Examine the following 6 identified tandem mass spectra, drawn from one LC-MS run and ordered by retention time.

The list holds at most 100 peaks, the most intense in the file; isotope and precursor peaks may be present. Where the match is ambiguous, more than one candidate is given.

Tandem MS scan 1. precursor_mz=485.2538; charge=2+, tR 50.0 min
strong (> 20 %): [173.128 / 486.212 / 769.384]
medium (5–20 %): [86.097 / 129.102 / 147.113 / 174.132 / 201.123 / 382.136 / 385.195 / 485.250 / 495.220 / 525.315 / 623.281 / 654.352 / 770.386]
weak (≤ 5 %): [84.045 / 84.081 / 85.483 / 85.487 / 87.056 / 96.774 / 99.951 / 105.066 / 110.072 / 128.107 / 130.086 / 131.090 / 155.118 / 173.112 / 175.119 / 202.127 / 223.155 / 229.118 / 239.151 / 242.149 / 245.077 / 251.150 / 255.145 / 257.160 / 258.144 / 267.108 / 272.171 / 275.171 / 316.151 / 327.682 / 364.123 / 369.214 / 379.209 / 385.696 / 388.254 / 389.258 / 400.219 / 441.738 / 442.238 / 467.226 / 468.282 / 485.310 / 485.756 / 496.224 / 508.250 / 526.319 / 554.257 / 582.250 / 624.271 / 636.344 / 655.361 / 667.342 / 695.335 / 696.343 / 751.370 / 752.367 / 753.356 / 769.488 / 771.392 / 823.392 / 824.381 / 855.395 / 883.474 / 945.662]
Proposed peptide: SIDEHIQK (prob. 99%)
Bond coverage: 7 of 7
What each peak is:
y1	147.11
y2	275.17
y3	388.25
y4	525.32
y5	654.35
y5^2	327.68
y6	769.38
y6^2	385.20
y7^2	441.74
b2	201.12
b3	316.15
b5	582.25
b6	695.34
b7	823.39
y1-H2O	129.10
y1-NH3	130.09
y2-H2O	257.16
y2-NH3	258.14
y5-H2O	636.34
y6-H2O	751.37
a2	173.13
a5	554.26
a6	667.34
prec^2	485.25
internal HI-CO	223.16
internal ID	229.12
internal IQ	242.15
internal DE	245.08
internal HI	251.15
internal EH	267.11
internal DEH-H2O	364.12
internal HIQ	379.21
internal DEH	382.14
internal IDEH	495.22
internal EHIQ	508.25
immonium E-H2O	84.05
immonium K-NH3	84.08
immonium L/I	86.10
immonium H	110.07
y1-NH3 iso1	131.09
a2 iso1	174.13
b2 iso1	202.13
y6^2 iso1	385.70
y3 iso1	389.26
y7^2 iso1	442.24
prec^2 iso1	485.76
internal IDEH iso1	496.22
y4 iso1	526.32
y5 iso1	655.36
b6 iso1	696.34
y6 iso1	770.39
y6 iso2	771.39

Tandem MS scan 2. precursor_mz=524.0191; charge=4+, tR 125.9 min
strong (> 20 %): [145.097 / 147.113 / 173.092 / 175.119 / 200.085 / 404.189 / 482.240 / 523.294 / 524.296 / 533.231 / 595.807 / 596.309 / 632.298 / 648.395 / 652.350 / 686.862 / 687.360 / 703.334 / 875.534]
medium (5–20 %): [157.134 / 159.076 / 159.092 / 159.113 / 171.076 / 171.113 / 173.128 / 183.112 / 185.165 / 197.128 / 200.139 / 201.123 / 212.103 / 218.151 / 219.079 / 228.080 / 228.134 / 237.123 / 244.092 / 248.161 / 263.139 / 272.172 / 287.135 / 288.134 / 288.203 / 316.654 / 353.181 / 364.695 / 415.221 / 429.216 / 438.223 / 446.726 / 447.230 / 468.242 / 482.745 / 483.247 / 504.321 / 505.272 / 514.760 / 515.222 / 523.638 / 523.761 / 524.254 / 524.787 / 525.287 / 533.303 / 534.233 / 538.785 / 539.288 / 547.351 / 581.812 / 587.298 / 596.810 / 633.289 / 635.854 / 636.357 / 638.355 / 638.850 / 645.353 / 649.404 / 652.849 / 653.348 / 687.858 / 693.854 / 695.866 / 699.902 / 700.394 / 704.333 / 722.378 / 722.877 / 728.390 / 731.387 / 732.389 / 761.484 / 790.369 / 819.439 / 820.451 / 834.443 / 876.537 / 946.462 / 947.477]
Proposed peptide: WSERPVHAINISAVENDR (prob. 99%)
Bond coverage: 10 of 17
What each peak is:
y1	175.12
y3	404.19
y4	533.23
y5	632.30
y5^2	316.65
y6	703.33
y7	790.37
b7^2	446.73
b8^2	482.24
b9^2	538.79
b10^2	595.81
b11^2	652.35
b12^2	695.87
b13^2	731.39
y4-H2O	515.22
b10-NH3^2	587.30
b12-H2O^2	686.86
b13-H2O^2	722.38
immonium W	159.09
b7^2 iso1	447.23
b8^2 iso1	482.75
b8^2 iso2	483.25
y4 iso1	534.23
b9^2 iso1	539.29
b10^2 iso1	596.31
b10^2 iso2	596.81
b11^2 iso1	652.85
b11^2 iso2	653.35
b12-H2O^2 iso1	687.36
b12-H2O^2 iso2	687.86
y6 iso1	704.33
b13-H2O^2 iso1	722.88

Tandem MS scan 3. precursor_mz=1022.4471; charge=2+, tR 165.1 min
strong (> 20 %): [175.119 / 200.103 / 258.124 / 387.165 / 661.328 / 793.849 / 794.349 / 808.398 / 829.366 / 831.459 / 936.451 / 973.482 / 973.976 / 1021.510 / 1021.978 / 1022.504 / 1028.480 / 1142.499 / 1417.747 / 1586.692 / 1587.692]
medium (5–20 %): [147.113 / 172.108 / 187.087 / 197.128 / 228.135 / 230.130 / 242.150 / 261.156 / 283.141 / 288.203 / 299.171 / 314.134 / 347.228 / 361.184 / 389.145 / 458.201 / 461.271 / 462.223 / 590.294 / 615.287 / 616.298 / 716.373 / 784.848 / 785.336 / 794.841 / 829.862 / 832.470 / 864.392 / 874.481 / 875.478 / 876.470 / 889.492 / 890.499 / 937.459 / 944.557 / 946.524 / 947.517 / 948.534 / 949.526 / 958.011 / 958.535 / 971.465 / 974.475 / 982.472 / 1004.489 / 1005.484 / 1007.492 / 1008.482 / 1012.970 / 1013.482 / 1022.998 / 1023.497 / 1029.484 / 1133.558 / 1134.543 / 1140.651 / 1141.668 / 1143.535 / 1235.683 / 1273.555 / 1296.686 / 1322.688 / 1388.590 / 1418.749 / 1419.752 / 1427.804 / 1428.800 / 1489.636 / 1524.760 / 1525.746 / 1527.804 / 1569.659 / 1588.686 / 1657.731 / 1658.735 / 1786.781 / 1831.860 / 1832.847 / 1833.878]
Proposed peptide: AWEAPTDMNGYFAQTGER (prob. 99%)
Bond coverage: 13 of 17
What each peak is:
y1	175.12
y3	361.18
y5	590.29
y6	661.33
y7	808.40
y8	971.47
y9	1028.48
y11	1273.56
y12	1388.59
y13	1489.64
y14	1586.69
y14^2	793.85
y15	1657.73
y15^2	829.37
y16	1786.78
b2	258.12
b3	387.17
b4	458.20
y14-NH3	1569.66
y14-H2O^2	784.85
y14-NH3^2	785.34
a2	230.13
internal AQ-CO	172.11
internal AQ	200.10
internal PTD	314.13
y14^2 iso1	794.35
y15^2 iso1	829.86
y9 iso1	1029.48
y14 iso1	1587.69
y14 iso2	1588.69
y15 iso1	1658.74

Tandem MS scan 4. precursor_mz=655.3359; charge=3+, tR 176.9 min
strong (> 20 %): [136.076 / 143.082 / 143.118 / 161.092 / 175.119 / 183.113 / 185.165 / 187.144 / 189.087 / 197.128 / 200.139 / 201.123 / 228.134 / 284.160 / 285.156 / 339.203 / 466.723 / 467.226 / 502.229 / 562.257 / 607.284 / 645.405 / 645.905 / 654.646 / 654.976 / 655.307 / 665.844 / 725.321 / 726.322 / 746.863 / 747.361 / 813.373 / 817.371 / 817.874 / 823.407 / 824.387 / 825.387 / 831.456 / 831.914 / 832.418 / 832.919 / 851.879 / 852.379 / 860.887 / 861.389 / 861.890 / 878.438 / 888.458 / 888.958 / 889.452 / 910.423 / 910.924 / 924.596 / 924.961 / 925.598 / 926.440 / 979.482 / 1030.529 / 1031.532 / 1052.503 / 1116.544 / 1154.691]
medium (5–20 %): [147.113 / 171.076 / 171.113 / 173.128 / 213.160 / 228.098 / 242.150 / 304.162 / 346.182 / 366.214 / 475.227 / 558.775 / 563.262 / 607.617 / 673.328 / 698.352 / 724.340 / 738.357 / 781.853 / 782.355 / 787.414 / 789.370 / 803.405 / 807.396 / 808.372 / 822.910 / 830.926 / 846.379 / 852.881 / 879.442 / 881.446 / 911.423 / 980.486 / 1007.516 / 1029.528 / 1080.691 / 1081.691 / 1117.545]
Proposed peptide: STIGLFTQHTAEEFNIR (prob. 99%)
Bond coverage: 10 of 16
What each peak is:
y1	175.12
y6	807.40
y7	878.44
y8	979.48
y9	1116.54
y9^2	558.78
y11^2	673.33
y12^2	746.86
y13^2	803.41
y14^2	831.91
y15^2	888.46
b2	189.09
y14-H2O^2	822.91
y14-NH3^2	823.41
b2-H2O	171.08
b3-H2O	284.16
a2	161.09
y12^2 iso1	747.36
y14^2 iso1	832.42
y14^2 iso2	832.92
y7 iso1	879.44
y15^2 iso1	888.96
y8 iso1	980.49
y9 iso1	1117.55

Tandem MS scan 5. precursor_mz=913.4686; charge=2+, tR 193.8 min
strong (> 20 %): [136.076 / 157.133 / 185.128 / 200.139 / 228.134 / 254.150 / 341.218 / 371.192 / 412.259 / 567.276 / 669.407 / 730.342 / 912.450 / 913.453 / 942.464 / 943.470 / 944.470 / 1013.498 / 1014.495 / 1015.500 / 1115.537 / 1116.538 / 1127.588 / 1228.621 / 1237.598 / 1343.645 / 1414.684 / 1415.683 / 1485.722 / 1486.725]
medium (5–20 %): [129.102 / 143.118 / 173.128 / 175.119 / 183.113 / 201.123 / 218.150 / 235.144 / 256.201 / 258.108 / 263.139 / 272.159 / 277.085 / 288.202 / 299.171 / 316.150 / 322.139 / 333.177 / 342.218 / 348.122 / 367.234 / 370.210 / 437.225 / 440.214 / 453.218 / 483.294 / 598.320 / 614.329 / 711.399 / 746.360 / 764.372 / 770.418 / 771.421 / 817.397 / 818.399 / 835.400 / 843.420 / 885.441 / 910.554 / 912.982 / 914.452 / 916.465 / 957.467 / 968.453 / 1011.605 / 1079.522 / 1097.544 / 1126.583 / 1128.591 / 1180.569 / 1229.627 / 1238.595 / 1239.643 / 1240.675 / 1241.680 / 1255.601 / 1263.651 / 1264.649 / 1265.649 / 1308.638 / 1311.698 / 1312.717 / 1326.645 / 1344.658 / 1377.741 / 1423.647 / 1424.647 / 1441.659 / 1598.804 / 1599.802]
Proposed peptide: NIIAADITGNIYSFDAK (prob. 99%)
Bond coverage: 13 of 16
What each peak is:
y2	218.15
y3	333.18
y5	567.28
y6	730.34
y7	843.42
y8	957.47
y9	1014.50
y10	1115.54
y11	1228.62
y12	1343.65
y13	1414.68
y14	1485.72
y15	1598.80
b2	228.13
b3	341.22
b4	412.26
b5	483.29
b6	598.32
b7	711.40
y1-H2O	129.10
y2-NH3	201.12
y3-NH3	316.15
a2	200.14
internal IA-CO	157.13
internal IA	185.13
internal ITG-H2O	254.15
internal AAD	258.11
internal ITG	272.16
internal IAAD	371.19
immonium Y	136.08
b3 iso1	342.22
y9 iso1	1015.50
y10 iso1	1116.54
y11 iso1	1229.63
y12 iso1	1344.66
y13 iso1	1415.68
y14 iso1	1486.73
y15 iso1	1599.80

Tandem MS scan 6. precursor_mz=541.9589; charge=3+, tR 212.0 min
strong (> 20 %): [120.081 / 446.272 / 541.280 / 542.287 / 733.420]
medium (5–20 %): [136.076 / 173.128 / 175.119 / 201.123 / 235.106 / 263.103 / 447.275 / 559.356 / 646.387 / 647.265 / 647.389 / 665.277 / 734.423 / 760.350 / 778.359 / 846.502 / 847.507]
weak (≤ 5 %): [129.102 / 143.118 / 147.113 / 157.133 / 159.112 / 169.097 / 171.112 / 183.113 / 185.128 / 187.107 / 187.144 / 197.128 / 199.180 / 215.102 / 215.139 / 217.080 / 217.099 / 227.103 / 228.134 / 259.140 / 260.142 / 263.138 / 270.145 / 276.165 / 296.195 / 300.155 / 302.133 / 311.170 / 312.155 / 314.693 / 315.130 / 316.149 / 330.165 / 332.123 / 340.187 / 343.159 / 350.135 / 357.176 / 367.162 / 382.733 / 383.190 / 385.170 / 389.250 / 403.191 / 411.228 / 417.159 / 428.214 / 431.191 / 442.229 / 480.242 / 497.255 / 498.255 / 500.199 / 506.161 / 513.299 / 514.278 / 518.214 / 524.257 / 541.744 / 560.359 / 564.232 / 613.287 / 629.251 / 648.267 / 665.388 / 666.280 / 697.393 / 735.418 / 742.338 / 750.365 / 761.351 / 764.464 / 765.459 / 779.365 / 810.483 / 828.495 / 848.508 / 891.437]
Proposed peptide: FDSVDTIISSIGITR (prob. 99%)
Bond coverage: 12 of 14
What each peak is:
y1	175.12
y2	276.17
y3	389.25
y4	446.27
y5	559.36
y6	646.39
y7	733.42
y8	846.50
b2	263.10
b3	350.14
b5	564.23
b6	665.28
b7	778.36
b8	891.44
y2-NH3	259.14
y6-H2O^2	314.69
y8-H2O	828.50
b3-H2O	332.12
b4-H2O	431.19
b6-H2O	647.27
b7-H2O	760.35
a2	235.11
a7	750.37
internal IG-CO	143.12
internal SV-CO	159.11
internal SV-H2O	169.10
internal IG	171.11
internal IS-CO	173.13
internal IS-H2O	183.11
internal SV	187.11
internal TI-CO	187.14
internal TI-H2O	197.13
internal IS	201.12
internal VD	215.10
internal TI	215.14
internal DT	217.08
internal DSV	302.13
internal DTI-H2O	312.16
internal VDT	316.15
internal DTI	330.17
internal DSVD	417.16
immonium F	120.08
y2-NH3 iso1	260.14
y4 iso1	447.28
y5 iso1	560.36
y6 iso1	647.39
b6-H2O iso1	648.27
b6 iso1	666.28
y7 iso1	734.42
b7-H2O iso1	761.35
b7 iso1	779.37
y8 iso1	847.51
y8 iso2	848.51

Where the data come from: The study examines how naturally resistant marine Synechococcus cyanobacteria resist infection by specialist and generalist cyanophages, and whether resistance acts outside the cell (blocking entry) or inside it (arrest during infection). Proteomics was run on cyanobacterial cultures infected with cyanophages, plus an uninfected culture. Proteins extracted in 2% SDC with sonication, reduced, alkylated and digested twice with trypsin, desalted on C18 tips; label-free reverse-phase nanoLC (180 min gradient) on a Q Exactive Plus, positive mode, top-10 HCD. Sample conditions: organism: Synechococcus; treatment: cyanophage infection. Enzyme: trypsin. These are HCD spectra.